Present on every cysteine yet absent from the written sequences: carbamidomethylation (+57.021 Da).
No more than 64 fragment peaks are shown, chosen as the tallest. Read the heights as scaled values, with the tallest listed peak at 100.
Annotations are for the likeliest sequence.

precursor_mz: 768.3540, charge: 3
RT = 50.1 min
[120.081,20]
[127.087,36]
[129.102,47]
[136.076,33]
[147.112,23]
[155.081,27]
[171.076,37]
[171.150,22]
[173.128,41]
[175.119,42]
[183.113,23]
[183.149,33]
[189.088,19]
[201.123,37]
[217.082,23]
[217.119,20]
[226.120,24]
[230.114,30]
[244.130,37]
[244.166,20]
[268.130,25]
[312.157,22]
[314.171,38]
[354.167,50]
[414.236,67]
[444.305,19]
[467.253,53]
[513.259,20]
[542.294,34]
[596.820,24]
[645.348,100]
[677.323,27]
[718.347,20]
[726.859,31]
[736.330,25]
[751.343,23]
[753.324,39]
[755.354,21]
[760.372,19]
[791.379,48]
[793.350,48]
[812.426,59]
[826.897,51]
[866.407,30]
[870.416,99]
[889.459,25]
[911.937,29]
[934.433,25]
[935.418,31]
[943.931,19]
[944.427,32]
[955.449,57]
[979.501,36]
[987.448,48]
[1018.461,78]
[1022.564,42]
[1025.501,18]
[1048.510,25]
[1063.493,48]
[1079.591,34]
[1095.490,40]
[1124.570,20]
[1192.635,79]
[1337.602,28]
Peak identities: 175.119 y1+, 444.305 y3+, 889.459 y7+, 677.323 y11++, 726.859 y12++, 791.379 y13++, 826.897 y14++, 870.416 y15++, 943.931 y16++, 987.448 y17++, 1095.490 y19++, 201.123 b2+, 718.347 y12-NH3++, 911.937 y16-CH4SO++, 935.418 y16-NH3++, 955.449 y17-CH4SO++, 1063.493 y19-CH4SO++, 183.113 b2-H2O+, 312.157 b3-H2O+, 173.128 a2+, 136.076 imm Y, 944.427 y16++ iso1
Candidate sequences:
#1 ISESM[+15.9949]SAEVYSVDENSDLRR	very high
Calculated mass: 2302.0383 Da
Precursor mass error: +0.8 ppm
Matched intensity: 36%
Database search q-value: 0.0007
Observed mass: 2302.040 Da

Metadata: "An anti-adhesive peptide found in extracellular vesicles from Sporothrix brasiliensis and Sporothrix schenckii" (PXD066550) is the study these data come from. Source organism: Sporothrix sp. The enzyme used for digestion was trypsin. The measurements used Orbitrap Exploris 480 as the mass spectrometer and HCD for fragmentation.